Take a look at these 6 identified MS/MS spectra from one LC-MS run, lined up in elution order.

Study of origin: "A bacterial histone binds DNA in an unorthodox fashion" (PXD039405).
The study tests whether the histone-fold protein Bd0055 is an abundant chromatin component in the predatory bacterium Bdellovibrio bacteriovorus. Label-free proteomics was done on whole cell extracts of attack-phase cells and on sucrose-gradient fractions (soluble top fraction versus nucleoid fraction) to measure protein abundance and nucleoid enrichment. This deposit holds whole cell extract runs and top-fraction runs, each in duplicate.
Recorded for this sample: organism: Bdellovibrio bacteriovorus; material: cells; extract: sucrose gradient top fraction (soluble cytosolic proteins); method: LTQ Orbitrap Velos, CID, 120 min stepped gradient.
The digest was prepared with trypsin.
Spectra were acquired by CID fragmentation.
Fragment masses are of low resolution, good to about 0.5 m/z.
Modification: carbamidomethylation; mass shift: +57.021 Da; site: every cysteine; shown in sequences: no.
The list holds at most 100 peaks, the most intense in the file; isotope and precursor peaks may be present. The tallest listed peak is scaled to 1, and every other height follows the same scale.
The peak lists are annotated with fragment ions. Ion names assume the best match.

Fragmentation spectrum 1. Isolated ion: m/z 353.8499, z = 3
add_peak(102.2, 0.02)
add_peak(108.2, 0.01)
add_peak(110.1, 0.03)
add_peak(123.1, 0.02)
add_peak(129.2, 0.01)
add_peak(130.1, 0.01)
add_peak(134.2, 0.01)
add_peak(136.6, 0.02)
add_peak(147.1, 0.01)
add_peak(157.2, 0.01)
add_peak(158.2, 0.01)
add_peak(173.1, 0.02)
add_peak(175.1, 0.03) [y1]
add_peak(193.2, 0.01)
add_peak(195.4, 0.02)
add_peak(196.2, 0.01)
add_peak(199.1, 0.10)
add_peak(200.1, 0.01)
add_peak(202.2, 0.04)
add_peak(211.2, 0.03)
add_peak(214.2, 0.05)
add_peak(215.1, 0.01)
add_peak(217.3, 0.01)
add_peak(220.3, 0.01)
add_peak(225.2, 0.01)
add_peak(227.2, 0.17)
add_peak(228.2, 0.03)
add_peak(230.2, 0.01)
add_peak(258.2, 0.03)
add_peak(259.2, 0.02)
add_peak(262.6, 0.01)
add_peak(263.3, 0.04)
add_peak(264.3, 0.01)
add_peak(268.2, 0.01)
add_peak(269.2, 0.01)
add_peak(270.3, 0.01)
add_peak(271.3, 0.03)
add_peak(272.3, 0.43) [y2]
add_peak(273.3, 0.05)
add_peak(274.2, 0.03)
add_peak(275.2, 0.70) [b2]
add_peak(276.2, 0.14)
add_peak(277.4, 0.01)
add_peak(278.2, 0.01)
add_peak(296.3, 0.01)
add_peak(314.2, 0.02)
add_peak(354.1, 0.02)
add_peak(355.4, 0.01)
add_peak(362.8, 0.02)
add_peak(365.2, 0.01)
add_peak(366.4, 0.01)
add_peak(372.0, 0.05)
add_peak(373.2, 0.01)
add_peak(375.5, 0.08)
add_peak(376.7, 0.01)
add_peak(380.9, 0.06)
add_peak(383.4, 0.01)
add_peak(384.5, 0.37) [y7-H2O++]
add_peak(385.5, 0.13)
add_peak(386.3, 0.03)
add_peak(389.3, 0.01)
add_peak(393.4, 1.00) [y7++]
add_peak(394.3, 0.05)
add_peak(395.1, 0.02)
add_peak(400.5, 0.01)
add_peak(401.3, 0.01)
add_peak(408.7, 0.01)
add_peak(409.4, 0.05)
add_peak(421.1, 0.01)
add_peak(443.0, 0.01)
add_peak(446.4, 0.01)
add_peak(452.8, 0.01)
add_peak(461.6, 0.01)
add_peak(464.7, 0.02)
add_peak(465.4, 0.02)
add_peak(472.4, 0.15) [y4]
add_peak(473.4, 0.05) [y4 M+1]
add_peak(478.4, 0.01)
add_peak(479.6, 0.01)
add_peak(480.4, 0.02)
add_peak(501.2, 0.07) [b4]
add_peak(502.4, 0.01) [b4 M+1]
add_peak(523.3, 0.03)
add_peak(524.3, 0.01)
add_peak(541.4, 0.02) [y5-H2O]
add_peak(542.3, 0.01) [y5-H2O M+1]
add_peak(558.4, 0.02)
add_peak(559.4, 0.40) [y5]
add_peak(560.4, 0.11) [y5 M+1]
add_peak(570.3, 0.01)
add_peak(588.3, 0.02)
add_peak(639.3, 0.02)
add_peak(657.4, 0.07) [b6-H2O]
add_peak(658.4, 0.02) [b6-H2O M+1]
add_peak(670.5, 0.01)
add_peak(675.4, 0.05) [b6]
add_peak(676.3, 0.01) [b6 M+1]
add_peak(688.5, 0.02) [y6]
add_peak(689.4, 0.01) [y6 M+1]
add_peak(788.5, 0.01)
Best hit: HHPESSIPR
Probability: 0.99
Modifications: none
Precursor error: +2.0 ppm
Matched intensity: 64%

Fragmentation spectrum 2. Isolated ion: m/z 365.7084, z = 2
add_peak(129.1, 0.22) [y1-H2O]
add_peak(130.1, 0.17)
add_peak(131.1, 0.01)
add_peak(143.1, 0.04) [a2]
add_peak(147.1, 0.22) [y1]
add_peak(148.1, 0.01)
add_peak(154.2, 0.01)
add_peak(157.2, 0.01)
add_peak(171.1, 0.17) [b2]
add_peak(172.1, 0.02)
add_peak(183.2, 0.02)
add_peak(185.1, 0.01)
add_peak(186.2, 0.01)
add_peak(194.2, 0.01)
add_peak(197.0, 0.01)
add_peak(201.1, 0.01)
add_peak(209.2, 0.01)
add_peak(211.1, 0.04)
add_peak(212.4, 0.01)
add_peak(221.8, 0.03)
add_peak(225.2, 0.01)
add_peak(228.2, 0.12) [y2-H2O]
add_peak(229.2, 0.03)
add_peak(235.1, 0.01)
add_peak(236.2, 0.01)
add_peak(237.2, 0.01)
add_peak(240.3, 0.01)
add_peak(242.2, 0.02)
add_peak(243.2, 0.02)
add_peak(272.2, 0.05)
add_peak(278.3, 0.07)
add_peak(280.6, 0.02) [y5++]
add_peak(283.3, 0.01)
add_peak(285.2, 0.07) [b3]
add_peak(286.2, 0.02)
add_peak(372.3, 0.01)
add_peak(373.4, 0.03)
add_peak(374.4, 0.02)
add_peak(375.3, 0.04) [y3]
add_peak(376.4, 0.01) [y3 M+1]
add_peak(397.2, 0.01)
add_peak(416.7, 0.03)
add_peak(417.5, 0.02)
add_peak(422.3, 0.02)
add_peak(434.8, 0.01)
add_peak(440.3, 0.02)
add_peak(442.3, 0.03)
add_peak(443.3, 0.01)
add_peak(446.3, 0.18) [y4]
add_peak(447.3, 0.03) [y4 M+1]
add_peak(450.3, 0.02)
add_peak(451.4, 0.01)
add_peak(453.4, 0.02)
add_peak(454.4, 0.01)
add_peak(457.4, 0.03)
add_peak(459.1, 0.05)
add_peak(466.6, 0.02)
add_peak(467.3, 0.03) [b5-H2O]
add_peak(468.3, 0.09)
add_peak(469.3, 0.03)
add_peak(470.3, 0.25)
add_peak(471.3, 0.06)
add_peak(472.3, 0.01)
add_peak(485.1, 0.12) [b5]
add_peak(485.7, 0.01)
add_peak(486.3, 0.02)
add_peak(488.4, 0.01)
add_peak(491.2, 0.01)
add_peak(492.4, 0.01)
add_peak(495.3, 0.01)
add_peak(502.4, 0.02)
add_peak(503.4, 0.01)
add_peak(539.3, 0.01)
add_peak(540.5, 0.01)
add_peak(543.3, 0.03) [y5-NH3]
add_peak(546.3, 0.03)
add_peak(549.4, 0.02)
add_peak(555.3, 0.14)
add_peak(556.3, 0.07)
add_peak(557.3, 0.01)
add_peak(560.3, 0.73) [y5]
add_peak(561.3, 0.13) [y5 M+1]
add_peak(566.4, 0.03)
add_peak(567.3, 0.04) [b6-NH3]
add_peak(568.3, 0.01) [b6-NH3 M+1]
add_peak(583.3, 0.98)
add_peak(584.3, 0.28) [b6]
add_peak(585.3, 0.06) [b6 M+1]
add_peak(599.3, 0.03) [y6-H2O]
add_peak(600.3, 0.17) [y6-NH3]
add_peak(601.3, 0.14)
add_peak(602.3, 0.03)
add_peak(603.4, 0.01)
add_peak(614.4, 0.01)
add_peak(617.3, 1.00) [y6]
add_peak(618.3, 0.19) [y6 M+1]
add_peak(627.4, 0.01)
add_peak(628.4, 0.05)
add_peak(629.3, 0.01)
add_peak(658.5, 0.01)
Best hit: LGNAEVK
Probability: 0.99
Modifications: none
Precursor error: +0.2 ppm
Matched intensity: 56%

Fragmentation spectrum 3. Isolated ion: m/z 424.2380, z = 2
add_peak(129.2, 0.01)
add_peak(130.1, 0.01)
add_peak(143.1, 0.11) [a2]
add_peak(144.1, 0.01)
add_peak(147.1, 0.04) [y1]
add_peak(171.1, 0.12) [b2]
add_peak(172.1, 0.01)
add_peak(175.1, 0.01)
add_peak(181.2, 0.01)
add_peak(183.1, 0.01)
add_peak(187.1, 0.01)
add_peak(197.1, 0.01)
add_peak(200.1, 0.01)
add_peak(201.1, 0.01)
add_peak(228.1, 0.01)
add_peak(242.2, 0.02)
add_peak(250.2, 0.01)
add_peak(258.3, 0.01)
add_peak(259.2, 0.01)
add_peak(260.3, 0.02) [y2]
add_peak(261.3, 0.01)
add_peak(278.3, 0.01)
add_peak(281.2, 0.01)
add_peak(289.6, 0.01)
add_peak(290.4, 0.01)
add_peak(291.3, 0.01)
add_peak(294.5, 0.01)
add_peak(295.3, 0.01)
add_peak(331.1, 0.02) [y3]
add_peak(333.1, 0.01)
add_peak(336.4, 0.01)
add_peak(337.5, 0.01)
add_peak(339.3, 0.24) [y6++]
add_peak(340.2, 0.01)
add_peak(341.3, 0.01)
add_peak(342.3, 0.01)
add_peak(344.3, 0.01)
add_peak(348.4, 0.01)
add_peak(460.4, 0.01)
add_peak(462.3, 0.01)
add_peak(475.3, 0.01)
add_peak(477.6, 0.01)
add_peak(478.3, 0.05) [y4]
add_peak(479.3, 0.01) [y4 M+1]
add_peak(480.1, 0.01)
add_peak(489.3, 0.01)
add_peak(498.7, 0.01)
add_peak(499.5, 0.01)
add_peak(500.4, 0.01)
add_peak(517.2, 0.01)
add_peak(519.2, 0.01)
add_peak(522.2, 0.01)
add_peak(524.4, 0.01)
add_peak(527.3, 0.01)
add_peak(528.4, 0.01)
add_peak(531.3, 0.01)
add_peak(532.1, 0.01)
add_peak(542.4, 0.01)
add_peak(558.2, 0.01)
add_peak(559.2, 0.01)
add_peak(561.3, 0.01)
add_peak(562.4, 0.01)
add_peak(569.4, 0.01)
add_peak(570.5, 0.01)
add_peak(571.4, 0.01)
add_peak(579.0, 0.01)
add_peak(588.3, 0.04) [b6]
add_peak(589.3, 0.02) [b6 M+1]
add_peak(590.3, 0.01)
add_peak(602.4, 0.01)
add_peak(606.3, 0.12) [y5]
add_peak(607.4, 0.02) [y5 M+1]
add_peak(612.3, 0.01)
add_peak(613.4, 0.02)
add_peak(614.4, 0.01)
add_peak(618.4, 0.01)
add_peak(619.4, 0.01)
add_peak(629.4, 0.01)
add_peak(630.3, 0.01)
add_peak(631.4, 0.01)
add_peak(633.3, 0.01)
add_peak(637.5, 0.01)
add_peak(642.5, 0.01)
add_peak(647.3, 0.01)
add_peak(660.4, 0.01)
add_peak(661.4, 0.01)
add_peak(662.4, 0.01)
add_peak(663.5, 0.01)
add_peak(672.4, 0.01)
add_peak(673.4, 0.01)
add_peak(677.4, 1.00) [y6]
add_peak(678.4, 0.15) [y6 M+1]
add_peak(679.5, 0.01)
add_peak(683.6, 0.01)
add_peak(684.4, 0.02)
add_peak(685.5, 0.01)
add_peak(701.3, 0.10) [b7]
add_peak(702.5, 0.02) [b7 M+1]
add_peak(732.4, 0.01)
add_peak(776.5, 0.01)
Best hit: AVAQM[Oxidation]ALK
Probability: 0.99
Modifications: oxidation on M5
Precursor error: -2.2 ppm
Matched intensity: 82%

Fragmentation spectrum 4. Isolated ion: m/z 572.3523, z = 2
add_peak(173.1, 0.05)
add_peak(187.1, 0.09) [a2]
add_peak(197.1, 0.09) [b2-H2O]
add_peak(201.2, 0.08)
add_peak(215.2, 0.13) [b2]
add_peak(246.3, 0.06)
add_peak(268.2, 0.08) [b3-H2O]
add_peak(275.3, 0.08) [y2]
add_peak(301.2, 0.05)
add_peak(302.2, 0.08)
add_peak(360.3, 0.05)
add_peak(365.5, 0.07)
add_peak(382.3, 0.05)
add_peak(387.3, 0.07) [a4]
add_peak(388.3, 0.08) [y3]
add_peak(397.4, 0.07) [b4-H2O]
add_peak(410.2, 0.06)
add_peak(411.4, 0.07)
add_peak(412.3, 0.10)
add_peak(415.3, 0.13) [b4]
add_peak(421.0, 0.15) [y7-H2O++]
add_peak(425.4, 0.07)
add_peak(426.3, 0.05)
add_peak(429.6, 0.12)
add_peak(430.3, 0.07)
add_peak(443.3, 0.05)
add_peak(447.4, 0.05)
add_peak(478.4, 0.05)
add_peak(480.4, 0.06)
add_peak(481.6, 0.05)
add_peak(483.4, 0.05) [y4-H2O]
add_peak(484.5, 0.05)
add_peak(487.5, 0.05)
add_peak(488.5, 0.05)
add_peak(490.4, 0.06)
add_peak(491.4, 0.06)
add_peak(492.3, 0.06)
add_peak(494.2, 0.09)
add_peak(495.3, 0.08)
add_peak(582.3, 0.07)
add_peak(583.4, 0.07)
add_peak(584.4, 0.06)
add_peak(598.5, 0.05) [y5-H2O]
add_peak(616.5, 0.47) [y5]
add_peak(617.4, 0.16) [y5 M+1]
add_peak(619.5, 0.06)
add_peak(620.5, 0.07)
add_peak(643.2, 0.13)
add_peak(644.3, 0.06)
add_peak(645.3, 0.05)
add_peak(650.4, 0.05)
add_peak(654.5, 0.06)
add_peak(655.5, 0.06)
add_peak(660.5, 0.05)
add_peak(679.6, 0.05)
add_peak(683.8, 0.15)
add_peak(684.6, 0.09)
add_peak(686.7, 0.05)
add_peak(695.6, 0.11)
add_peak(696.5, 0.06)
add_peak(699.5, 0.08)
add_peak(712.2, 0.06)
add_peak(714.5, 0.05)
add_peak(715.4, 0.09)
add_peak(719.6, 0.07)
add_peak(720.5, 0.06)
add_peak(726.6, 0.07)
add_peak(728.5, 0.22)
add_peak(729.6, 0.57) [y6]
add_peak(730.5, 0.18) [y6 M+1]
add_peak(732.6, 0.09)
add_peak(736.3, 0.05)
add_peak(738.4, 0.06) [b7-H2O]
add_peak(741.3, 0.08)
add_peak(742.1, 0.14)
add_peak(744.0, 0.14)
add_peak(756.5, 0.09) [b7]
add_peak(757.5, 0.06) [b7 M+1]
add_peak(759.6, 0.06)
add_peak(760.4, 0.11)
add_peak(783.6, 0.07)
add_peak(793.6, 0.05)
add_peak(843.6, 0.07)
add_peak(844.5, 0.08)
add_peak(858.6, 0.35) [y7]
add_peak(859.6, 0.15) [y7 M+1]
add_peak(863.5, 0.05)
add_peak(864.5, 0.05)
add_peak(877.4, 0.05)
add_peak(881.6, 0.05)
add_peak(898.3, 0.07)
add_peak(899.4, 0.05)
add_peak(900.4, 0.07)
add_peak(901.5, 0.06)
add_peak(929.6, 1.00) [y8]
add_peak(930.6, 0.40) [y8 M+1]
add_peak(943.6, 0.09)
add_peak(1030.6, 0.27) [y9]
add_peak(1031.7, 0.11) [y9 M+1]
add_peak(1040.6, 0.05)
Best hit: ITAEIDIIKK
Probability: 0.99
Modifications: none
Precursor error: -0.9 ppm
Matched intensity: 48%

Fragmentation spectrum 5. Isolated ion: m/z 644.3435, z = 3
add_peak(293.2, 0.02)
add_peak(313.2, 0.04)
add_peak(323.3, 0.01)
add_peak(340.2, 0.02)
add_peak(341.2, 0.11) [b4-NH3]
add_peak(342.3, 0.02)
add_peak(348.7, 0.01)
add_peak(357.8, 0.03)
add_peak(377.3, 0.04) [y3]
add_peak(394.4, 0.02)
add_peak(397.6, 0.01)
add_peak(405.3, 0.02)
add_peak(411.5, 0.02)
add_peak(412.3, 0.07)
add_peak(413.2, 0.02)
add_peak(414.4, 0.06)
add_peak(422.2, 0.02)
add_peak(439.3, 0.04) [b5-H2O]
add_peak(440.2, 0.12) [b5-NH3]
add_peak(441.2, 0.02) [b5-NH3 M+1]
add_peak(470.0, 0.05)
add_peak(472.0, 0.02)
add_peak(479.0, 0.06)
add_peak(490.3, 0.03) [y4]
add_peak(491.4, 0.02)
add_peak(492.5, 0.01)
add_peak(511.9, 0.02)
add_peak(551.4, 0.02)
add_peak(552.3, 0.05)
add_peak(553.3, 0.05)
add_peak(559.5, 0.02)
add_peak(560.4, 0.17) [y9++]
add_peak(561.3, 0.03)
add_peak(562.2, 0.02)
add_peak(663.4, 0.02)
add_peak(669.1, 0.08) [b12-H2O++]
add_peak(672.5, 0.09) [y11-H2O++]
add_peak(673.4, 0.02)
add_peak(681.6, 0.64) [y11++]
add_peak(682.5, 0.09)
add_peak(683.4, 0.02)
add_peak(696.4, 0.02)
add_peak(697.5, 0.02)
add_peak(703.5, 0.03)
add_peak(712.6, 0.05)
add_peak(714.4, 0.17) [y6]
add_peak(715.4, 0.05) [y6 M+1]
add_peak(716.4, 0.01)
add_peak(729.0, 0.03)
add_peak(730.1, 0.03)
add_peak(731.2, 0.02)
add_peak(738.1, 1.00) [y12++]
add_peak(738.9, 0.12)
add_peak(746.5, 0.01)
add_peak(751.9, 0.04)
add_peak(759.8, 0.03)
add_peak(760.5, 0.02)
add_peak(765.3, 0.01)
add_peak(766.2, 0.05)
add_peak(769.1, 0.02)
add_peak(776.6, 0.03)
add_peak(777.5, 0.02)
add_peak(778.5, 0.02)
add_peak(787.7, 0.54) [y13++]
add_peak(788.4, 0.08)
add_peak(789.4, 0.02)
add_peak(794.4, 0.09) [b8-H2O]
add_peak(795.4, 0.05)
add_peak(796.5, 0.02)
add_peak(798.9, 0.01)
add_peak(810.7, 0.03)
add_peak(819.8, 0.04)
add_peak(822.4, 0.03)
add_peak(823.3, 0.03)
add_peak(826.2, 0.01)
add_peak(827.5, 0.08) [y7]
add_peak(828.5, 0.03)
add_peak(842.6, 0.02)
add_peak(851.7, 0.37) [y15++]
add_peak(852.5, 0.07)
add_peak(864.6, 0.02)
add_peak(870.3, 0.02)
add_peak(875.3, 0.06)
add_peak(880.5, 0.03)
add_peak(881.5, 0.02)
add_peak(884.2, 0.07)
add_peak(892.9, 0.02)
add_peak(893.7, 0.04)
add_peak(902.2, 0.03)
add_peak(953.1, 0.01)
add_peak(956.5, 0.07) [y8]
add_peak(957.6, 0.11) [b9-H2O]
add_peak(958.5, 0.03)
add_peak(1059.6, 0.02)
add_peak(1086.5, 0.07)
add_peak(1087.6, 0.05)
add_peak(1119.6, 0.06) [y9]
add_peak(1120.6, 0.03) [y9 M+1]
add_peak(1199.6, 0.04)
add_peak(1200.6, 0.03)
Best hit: QTGAVIEIYEIHSITEK
Probability: 0.99
Modifications: none
Precursor error: +2.0 ppm
Matched intensity: 61%

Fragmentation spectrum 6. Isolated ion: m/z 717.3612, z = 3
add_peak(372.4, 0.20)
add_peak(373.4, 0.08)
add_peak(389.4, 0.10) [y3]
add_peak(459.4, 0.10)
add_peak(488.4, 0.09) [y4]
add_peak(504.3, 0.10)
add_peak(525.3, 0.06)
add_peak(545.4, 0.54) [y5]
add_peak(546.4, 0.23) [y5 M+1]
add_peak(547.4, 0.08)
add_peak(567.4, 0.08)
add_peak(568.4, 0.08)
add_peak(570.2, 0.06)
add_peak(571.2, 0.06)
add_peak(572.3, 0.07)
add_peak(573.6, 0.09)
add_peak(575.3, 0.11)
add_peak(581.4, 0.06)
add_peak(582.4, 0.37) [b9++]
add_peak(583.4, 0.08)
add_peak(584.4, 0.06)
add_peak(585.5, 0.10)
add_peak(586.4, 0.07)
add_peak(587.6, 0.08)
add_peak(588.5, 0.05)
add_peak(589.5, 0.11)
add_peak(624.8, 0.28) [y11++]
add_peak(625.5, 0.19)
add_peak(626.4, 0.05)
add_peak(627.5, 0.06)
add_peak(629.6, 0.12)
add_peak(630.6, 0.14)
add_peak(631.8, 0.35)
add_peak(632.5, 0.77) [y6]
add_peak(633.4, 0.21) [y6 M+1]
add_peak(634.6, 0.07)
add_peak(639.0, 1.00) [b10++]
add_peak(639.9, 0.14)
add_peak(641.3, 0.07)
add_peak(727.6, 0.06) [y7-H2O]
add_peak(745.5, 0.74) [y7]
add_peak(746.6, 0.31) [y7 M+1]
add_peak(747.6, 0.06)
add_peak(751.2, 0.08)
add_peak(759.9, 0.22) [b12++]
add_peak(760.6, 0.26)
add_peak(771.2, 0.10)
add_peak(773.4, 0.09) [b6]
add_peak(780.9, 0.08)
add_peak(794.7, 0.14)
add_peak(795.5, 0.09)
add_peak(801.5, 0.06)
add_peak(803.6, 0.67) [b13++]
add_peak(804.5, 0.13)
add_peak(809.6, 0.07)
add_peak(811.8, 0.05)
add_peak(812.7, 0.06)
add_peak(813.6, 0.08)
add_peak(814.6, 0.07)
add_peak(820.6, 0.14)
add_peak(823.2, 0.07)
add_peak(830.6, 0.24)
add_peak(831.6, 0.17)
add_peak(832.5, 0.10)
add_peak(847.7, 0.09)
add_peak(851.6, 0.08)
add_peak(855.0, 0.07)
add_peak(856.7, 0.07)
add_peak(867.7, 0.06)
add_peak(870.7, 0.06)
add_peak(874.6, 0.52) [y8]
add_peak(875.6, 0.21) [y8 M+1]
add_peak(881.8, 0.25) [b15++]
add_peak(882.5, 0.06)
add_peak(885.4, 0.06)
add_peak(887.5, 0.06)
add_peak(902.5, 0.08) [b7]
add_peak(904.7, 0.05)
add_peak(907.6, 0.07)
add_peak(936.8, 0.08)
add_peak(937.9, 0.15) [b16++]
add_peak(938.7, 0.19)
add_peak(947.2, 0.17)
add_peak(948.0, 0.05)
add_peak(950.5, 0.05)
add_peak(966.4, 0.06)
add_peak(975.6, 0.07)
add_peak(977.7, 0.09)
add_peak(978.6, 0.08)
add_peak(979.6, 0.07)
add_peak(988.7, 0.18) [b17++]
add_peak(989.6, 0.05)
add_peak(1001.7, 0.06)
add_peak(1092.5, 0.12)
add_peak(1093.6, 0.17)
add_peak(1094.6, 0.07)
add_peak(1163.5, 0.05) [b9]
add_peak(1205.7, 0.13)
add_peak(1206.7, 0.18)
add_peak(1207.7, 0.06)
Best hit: VFM[Oxidation]HLEEM[Oxidation]NLEISGVITR
Probability: 0.99
Modifications: oxidation on M3 and oxidation on M8
Precursor error: +3.3 ppm
Matched intensity: 49%